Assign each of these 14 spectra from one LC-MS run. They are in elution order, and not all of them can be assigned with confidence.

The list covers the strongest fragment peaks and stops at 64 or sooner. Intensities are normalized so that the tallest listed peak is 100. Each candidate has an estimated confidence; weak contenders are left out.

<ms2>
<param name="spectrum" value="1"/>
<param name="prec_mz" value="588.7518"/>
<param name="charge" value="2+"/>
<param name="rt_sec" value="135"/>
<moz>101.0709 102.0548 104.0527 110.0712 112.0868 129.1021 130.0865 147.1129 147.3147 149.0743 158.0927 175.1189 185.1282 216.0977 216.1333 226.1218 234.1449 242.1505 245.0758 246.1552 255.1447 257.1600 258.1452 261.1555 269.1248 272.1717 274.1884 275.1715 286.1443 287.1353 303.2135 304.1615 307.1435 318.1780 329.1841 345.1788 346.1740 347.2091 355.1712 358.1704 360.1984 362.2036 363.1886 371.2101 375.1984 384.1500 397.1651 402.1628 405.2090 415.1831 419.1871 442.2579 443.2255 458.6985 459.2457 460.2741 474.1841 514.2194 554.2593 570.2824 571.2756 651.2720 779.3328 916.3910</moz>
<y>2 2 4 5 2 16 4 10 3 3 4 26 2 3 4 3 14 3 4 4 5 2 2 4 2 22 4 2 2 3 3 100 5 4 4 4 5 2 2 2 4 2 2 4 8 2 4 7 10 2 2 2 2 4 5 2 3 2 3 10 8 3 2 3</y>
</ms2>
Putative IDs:
  MQHQSQEC(cam)K via the M+1 peak	favoured
Matched peaks:
- imm Q, 101.0709
- imm E, 102.0548
- imm M, 104.0527
- imm H, 110.0712
- y1-H2O, 129.1021
- y1-NH3, 130.0865
- y1, 147.1129
- y2, 307.1435
- b3, 397.1651
- y7²⁺, 458.6985
- y8-NH3²⁺, 514.2194
- y5, 651.2720
- y6, 779.3328
- y7, 916.3910

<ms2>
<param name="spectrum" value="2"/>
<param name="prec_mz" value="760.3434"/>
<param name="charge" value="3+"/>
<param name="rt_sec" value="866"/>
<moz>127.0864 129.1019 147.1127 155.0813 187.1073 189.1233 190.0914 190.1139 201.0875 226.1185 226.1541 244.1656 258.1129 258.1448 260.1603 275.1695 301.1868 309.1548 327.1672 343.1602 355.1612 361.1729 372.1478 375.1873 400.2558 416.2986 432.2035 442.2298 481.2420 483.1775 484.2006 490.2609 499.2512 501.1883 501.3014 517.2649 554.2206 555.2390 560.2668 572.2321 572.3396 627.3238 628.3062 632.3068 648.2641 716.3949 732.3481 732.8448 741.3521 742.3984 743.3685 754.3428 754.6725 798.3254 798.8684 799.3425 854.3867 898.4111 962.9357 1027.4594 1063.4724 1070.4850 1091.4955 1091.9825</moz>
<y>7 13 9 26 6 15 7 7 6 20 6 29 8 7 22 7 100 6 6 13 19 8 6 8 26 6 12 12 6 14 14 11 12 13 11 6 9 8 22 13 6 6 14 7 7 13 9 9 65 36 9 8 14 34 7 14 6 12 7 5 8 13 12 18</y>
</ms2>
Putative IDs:
  PGAEEAQDPEGKGEQEHSQQK	secure
PTMs: none; Calculated mass: 2278.0098 Da; Intensity explained: 41%
Matched peaks:
- a2, 127.0864
- y1-H2O, 129.1019
- y1, 147.1127
- b2, 155.0813
- b3, 226.1185
- y2-NH3, 258.1448
- y2, 275.1695
- a4, 327.1672
- b4, 355.1612
- b5, 484.2006
- y4, 490.2609
- b6, 555.2390
- y5, 627.3238
- y11²⁺, 628.3062
- y13-H2O²⁺, 732.3481
- y13-NH3²⁺, 732.8448
- y13²⁺, 741.3521
- precursor-H2O³⁺, 754.3428
- precursor-NH3³⁺, 754.6725
- b8, 798.3254
- y14²⁺, 798.8684
- y15-NH3²⁺, 854.3867
- y16²⁺, 898.4111
- y17²⁺, 962.9357
- y18²⁺, 1027.4594
- y9, 1070.4850
- y20²⁺, 1091.4955

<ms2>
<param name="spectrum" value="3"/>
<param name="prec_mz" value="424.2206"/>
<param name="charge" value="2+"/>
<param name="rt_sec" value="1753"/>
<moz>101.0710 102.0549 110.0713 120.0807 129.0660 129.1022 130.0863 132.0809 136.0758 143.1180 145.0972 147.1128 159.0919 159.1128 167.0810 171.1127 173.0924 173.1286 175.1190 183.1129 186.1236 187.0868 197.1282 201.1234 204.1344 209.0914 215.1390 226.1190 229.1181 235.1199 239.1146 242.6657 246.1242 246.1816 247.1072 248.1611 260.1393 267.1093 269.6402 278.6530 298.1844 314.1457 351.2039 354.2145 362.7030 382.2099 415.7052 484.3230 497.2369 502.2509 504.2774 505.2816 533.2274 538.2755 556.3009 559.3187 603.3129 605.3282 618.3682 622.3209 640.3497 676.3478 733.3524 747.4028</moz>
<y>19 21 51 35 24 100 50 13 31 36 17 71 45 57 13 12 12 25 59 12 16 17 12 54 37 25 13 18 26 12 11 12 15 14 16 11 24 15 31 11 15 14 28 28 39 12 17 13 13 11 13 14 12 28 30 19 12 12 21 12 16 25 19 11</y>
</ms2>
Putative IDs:
  KD(-h2o)GVDFGK	probable
PTMs: dehydration on D2; Calculated mass: 846.4236 Da; Intensity explained: 31%
Matched peaks:
- imm F, 120.0807
- y1-H2O, 129.1022
- y1-NH3, 130.0863
- y1, 147.1128
- y2-H2O, 186.1236
- y2, 204.1344
- b2-NH3, 209.0914
- b2, 226.1190
- b6-NH3²⁺, 314.1457
- y3, 351.2039
- a4, 354.2145
- b4, 382.2099
- precursor-NH3²⁺, 415.7052
- b5, 497.2369
- y6, 622.3209

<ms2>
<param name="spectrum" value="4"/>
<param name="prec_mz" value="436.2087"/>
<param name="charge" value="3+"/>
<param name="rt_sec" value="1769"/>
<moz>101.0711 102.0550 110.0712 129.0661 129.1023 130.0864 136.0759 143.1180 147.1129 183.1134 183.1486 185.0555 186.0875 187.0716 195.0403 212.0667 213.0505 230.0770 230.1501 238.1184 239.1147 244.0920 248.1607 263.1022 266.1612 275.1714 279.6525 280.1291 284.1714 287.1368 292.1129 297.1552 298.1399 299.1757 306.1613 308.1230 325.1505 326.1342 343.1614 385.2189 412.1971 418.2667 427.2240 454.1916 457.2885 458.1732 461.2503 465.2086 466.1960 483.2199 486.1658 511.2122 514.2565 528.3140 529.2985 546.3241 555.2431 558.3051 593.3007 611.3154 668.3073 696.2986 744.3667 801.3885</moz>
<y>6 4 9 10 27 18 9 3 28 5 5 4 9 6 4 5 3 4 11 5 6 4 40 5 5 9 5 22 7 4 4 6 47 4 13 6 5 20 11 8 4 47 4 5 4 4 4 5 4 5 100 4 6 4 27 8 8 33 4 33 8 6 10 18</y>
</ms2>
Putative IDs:
  M(ox)PD(-h2o)SGPLPETHK	uncertain
  MPD(-h2o)SGP(ox)LPETHK	outside chance
  MP(ox)D(-h2o)SGPLPETHK	outside chance
  M(ox)PDS(-h2o)GPLPETHK	outside chance
Matched peaks (first sequence):
- imm E, 102.0550
- imm H, 110.0712
- y1-H2O, 129.1023
- y1-NH3, 130.0864
- y1, 147.1129
- y2-H2O, 266.1612
- y2, 284.1714
- y5-H2O²⁺, 297.1552
- y5²⁺, 306.1613
- y3, 385.2189
- a5, 458.1732
- int. PETH, 465.2086
- b5, 486.1658
- y4, 514.2565
- y5-H2O, 593.3007
- y5, 611.3154
- a7, 668.3073
- b7, 696.2986

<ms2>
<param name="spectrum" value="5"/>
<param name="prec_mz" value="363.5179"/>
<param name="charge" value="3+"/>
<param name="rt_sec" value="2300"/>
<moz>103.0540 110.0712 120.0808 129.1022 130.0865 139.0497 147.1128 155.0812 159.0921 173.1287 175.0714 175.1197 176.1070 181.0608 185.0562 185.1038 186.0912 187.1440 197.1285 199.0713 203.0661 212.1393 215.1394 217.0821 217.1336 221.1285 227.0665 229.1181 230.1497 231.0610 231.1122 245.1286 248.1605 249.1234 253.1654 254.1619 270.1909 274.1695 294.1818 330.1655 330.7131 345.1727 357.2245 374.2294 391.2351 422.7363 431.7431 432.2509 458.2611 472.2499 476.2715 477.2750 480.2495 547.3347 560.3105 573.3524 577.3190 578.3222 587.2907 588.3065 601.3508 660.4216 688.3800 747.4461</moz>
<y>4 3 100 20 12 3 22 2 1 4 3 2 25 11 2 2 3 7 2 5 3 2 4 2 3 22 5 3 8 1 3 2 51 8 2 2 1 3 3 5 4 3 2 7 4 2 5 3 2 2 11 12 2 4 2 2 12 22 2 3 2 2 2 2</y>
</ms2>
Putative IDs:
  ED(-h2o)DSIRPFK	uncertain
  EDD(-h2o)SIRPFK	outside chance
Matched peaks (first sequence):
- imm F, 120.0808
- y1-H2O, 129.1022
- y1-NH3, 130.0865
- y1, 147.1128
- a2, 199.0713
- b2, 227.0665
- y4²⁺, 274.1695
- y2, 294.1818
- y5²⁺, 330.7131
- int. SIR, 357.2245
- y6²⁺, 374.2294
- y3, 391.2351
- y7-H2O²⁺, 422.7363
- y7²⁺, 431.7431
- int. DSIR, 472.2499
- y8²⁺, 480.2495
- y4, 547.3347
- y5, 660.4216
- y6, 747.4461

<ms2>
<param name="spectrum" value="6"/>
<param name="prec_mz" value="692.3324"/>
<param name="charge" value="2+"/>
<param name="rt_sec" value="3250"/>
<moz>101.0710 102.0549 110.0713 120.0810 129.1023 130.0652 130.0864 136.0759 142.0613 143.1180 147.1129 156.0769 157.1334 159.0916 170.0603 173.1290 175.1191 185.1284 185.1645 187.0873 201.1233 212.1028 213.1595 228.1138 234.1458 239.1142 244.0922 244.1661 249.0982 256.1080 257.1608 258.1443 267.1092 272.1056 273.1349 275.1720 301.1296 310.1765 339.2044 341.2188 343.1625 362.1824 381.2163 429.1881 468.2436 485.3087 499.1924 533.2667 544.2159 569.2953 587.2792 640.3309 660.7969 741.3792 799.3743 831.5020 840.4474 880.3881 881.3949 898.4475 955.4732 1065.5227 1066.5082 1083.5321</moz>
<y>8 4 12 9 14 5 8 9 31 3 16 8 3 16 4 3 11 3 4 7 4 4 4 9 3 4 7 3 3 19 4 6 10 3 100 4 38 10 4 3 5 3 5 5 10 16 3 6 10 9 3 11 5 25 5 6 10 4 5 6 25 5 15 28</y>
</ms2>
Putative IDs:
  (cam)-GWQDVTATSAYK	uncertain
Matched peaks:
- imm Q, 101.0710
- y1-H2O, 129.1023
- y1-NH3, 130.0864
- imm Y, 136.0759
- y1, 147.1129
- imm W, 159.0916
- int. VT-CO, 173.1290
- int. VT, 201.1233
- int. QD, 244.0922
- a2, 273.1349
- b2, 301.1296
- y2, 310.1765
- int. QDV, 343.1625
- y3, 381.2163
- b3, 429.1881
- y4, 468.2436
- y10-H2O²⁺, 533.2667
- b4, 544.2159
- y5, 569.2953
- y6, 640.3309
- y7, 741.3792
- y8, 840.4474
- y9, 955.4732
- y10-H2O, 1065.5227
- y10-NH3, 1066.5082
- y10, 1083.5321

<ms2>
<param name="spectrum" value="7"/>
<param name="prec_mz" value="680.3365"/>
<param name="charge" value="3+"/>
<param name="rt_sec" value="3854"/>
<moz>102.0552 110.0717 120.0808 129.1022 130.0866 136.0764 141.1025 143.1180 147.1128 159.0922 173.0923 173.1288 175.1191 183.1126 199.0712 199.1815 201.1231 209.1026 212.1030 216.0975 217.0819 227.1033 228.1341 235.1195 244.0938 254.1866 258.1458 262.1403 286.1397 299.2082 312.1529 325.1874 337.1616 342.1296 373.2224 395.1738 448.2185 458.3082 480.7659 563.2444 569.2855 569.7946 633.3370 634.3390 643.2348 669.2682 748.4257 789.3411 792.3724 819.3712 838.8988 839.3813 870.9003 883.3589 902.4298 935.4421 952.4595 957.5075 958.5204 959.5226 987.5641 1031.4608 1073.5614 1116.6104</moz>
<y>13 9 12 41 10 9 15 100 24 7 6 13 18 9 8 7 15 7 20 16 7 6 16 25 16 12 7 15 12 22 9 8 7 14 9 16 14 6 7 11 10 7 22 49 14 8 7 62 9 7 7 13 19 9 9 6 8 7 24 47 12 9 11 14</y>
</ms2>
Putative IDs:
  (cam)-IKPHLM(ox)SQELPEDWDK	uncertain
  (cam)-IKP(ox)HLMSQELPEDWDK	outside chance
Matched peaks (first sequence):
- imm E, 102.0552
- imm H, 110.0717
- y1-H2O, 129.1022
- y1-NH3, 130.0866
- b2-H2O²⁺, 141.1025
- a1, 143.1180
- y1, 147.1128
- imm W, 159.0922
- y3-NH3²⁺, 216.0975
- y2, 262.1403
- b2, 299.2082
- int. PED, 342.1296
- y6²⁺, 395.1738
- y3, 448.2185
- y4, 563.2444
- b9²⁺, 569.2855
- int. PEDWD, 643.2348
- y6, 789.3411
- y14-CH4SO²⁺, 838.8988
- y14²⁺, 870.9003
- y7, 902.4298
- y8, 1031.4608

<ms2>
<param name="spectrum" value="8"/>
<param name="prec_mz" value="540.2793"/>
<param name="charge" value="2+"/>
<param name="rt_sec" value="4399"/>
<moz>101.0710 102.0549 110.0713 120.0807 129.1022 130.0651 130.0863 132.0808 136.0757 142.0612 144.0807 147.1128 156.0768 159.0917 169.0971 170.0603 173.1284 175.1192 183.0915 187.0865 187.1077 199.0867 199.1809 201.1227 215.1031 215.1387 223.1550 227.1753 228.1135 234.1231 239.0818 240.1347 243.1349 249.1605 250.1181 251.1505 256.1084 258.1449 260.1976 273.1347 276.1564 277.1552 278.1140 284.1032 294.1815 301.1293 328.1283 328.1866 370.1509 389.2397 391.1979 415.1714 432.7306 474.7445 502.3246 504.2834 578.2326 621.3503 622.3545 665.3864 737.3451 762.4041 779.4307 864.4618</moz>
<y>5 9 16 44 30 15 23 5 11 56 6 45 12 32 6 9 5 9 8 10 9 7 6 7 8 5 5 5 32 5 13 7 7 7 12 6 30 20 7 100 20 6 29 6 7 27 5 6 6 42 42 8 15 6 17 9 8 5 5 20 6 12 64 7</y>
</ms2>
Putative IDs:
  (cam)-GWNYILEK	favoured
Matched peaks:
- imm E, 102.0549
- y1-H2O, 129.1022
- y1-NH3, 130.0863
- imm Y, 136.0757
- y1, 147.1128
- imm W, 159.0917
- int. IL-CO, 199.1809
- int. LE-CO, 215.1387
- int. IL, 227.1753
- int. LE, 243.1349
- int. YI-CO, 249.1605
- int. NY-CO, 250.1181
- y2-H2O, 258.1449
- a2, 273.1347
- y2, 276.1564
- int. YI, 277.1552
- int. NY, 278.1140
- b2, 301.1293
- y3, 389.2397
- int. NYI, 391.1979
- b3, 415.1714
- y7-NH3²⁺, 474.7445
- y4, 502.3246
- int. NYIL, 504.2834
- b4, 578.2326
- y5, 665.3864
- y6-NH3, 762.4041
- y6, 779.4307

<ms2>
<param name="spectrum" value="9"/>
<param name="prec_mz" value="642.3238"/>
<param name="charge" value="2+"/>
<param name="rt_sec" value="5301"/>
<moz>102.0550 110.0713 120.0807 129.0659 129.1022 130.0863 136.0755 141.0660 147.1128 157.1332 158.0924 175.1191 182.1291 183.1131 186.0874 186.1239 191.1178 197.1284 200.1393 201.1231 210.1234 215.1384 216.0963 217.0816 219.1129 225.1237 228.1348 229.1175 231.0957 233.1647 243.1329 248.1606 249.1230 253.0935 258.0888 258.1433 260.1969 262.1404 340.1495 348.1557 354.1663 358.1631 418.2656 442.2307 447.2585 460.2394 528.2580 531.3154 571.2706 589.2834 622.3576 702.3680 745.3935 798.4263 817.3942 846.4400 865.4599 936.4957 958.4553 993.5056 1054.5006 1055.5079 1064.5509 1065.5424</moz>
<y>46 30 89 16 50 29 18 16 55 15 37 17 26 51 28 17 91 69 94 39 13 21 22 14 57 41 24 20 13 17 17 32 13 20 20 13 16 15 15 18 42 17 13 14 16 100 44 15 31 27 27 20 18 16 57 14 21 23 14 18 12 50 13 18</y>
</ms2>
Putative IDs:
  EIE(-h2o)IDIEPTDK	favoured
  E(-h2o)IEIDIEPTDK	outside chance
Matched peaks (first sequence):
- a1, 102.0550
- y1-H2O, 129.1022
- y1-NH3, 130.0863
- y1, 147.1128
- a2, 215.1384
- b2-H2O, 225.1237
- b2, 243.1329
- y2, 262.1404
- int. E(-h2o)ID, 340.1495
- b3, 354.1663
- int. DIE, 358.1631
- y4-H2O, 442.2307
- y4, 460.2394
- y5-H2O, 571.2706
- y5, 589.2834
- y6, 702.3680
- y7, 817.3942

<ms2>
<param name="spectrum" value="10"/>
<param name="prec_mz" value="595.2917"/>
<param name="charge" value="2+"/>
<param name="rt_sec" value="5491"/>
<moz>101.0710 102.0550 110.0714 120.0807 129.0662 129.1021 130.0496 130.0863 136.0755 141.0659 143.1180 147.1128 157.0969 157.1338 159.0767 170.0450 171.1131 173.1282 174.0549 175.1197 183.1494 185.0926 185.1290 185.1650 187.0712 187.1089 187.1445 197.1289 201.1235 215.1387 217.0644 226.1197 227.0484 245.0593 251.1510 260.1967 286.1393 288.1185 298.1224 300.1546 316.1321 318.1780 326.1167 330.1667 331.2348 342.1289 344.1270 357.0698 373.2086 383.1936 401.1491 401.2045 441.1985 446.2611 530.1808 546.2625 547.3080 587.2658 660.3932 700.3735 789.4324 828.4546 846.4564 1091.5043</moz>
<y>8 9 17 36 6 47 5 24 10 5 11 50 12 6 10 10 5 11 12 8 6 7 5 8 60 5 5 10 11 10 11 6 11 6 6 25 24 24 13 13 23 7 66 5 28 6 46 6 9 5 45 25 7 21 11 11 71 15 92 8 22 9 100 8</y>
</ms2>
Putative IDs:
  C(pyrocam)TVGEITDALK	favoured
Matched peaks:
- imm E, 102.0550
- y1-H2O, 129.1021
- y1-NH3, 130.0863
- y1, 147.1128
- int. VG, 157.0969
- int. AL-CO, 157.1338
- int. GE-CO, 159.0767
- int. TV-CO, 173.1282
- int. AL, 185.1290
- int. GE, 187.0712
- int. IT-CO, 187.1445
- int. IT-H2O, 197.1289
- int. TV, 201.1235
- int. IT, 215.1387
- a2, 217.0644
- b2-H2O, 227.0484
- b2, 245.0593
- y2, 260.1967
- int. VGE, 286.1393
- int. TDA, 288.1185
- int. GEI, 300.1546
- a3, 316.1321
- b3-H2O, 326.1167
- int. ITD, 330.1667
- y3, 331.2348
- b3, 344.1270
- b4, 401.1491
- int. GEIT, 401.2045
- y4, 446.2611
- y5, 547.3080
- y6, 660.3932
- y7, 789.4324
- y8, 846.4564

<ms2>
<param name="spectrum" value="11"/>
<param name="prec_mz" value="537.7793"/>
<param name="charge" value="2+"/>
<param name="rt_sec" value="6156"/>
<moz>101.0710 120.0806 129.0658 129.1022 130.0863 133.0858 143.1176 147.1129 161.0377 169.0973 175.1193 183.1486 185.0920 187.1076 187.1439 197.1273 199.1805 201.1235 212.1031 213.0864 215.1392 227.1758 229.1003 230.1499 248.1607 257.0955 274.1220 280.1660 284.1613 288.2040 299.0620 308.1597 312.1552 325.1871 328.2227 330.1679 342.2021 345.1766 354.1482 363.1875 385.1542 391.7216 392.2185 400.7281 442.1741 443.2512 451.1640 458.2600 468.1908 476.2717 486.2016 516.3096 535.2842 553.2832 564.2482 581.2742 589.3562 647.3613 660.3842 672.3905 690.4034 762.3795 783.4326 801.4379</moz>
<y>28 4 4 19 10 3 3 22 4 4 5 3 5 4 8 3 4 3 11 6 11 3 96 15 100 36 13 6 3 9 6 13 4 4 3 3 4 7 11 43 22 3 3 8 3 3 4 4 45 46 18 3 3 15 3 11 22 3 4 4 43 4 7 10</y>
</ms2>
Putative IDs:
  C(cam)LQ(-nh3)TLLDTK	favoured
Matched peaks:
- y1-H2O, 129.1022
- y1-NH3, 130.0863
- y1, 147.1129
- int. Q(-nh3)T-CO, 185.0920
- int. TL-CO, 187.1439
- int. TL-H2O, 197.1273
- int. LL-CO, 199.1805
- int. Q(-nh3)T, 213.0864
- int. TL, 215.1392
- int. LL, 227.1758
- y2-H2O, 230.1499
- y2, 248.1607
- b2, 274.1220
- int. LDT-H2O, 312.1552
- int. TLL, 328.2227
- int. LDT, 330.1679
- int. LLD, 342.2021
- y3-H2O, 345.1766
- y3, 363.1875
- b3, 385.1542
- y7-H2O²⁺, 392.2185
- int. TLLD, 443.2512
- y4-H2O, 458.2600
- b4-H2O, 468.1908
- y4, 476.2717
- b4, 486.2016
- b5-H2O, 581.2742
- y5, 589.3562
- y6-H2O, 672.3905
- y6, 690.4034
- y7-H2O, 783.4326
- y7, 801.4379

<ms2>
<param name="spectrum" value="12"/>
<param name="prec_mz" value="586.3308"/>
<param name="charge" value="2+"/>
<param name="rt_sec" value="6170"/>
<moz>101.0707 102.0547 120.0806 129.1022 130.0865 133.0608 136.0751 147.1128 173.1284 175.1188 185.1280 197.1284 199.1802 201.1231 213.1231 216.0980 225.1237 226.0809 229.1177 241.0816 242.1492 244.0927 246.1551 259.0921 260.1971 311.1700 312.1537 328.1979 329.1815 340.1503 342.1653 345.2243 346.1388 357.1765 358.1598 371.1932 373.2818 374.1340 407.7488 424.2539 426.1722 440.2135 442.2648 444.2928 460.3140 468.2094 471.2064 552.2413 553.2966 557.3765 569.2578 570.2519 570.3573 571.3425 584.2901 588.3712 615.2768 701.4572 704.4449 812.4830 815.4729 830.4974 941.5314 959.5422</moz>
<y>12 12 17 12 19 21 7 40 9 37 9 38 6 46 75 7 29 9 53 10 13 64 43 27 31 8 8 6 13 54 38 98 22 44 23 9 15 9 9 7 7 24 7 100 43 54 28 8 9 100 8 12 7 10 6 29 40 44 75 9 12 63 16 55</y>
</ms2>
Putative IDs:
  QIDQ(-nh3)FLVVAR	uncertain
Matched peaks:
- a1, 101.0707
- imm F, 120.0806
- y1, 175.1188
- int. ID-CO, 201.1231
- b2-NH3, 225.1237
- int. ID, 229.1177
- b2, 242.1492
- y2, 246.1551
- y3-NH3, 328.1979
- a3, 329.1815
- b3-NH3, 340.1503
- y3, 345.2243
- b3, 357.1765
- int. DQ(-nh3)F, 374.1340
- a4, 440.2135
- y4, 444.2928
- b4, 468.2094
- y5, 557.3765
- b5, 615.2768
- y6, 704.4449
- y7, 815.4729

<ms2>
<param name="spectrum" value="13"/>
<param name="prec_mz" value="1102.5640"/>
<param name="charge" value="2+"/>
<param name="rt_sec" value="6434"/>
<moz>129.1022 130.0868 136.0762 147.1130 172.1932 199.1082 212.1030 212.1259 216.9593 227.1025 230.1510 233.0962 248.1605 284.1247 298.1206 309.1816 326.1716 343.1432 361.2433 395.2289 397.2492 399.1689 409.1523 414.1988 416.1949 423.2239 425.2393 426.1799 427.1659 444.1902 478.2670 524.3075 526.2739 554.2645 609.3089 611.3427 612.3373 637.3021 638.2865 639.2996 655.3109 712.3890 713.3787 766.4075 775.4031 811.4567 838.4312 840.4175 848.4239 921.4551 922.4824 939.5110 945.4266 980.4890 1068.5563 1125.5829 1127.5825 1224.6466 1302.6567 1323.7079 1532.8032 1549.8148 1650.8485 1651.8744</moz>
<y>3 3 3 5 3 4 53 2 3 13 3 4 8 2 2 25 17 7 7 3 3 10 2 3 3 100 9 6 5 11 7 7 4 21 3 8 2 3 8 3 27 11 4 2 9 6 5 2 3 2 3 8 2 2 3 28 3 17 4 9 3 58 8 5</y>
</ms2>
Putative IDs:
  LVP(ox)N(-nh3)MTPEVVGEQVTSYLTK	favoured
  LVPN(-nh3)M(ox)TPEVVGEQVTSYLTK	outside chance
Matched peaks (first sequence):
- y1-H2O, 129.1022
- y1-NH3, 130.0868
- imm Y, 136.0762
- y1, 147.1130
- int. TP, 199.1082
- int. PE, 227.1025
- y2-H2O, 230.1510
- int. MT, 233.0962
- y2, 248.1605
- int. PEV, 326.1716
- y3, 361.2433
- a4, 395.2289
- int. VGEQ, 414.1988
- b4, 423.2239
- int. PEVV, 425.2393
- int. N(-nh3)MTP, 427.1659
- y4, 524.3075
- b5, 554.2645
- y5, 611.3427
- b6-H2O, 637.3021
- b6-NH3, 638.2865
- b6, 655.3109
- y6, 712.3890
- y14-H2O²⁺, 766.4075
- y14²⁺, 775.4031
- y7, 811.4567
- y8-NH3, 922.4824
- y8, 939.5110
- b9, 980.4890
- y9, 1068.5563
- y10, 1125.5829
- y11, 1224.6466
- y12, 1323.7079
- y14-NH3, 1532.8032
- y14, 1549.8148
- y15, 1650.8485

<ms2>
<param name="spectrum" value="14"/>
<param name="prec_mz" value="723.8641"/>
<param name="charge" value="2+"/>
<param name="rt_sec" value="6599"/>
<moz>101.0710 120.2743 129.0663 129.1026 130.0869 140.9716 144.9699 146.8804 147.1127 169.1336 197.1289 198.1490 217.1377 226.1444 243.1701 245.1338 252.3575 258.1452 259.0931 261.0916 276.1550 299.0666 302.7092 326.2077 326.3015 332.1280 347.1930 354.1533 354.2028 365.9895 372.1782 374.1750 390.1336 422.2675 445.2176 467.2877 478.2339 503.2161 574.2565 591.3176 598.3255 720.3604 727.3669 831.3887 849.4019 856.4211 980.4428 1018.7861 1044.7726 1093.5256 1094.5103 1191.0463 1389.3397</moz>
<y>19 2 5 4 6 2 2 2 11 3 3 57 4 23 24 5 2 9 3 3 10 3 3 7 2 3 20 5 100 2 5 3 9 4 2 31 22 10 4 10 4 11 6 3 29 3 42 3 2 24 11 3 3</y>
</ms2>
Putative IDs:
  LIQ(-nh3)LM(ox)EEIMAEK	favoured
Matched peaks:
- y1-H2O, 129.1026
- y1-NH3, 130.0869
- y1, 147.1127
- y2-H2O, 258.1452
- y2, 276.1550
- int. MAE, 332.1280
- y3, 347.1930
- int. EEI, 372.1782
- int. EIM, 374.1750
- y4, 478.2339
- int. EEIM, 503.2161
- y5, 591.3176
- b5, 598.3255
- y6, 720.3604
- b6, 727.3669
- y7-H2O, 831.3887
- y7, 849.4019

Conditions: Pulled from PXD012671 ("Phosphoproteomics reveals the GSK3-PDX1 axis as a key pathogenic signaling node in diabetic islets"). Species listed for the study: Homo sapiens and Mus musculus. The study maps proteome and phosphoproteome remodeling in pancreatic islets of obese diabetic mice versus controls and in human islets chronically exposed to high glucose, to identify signaling nodes such as GSK3-PDX1 that control insulin secretion. Only one human islet run is present here. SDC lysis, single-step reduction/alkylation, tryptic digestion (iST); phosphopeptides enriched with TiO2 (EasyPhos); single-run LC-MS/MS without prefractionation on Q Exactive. Experimental condition: material: pancreatic islets. Digestion of the proteins employed trypsin. How were the spectra acquired? On Q Exactive, using HCD.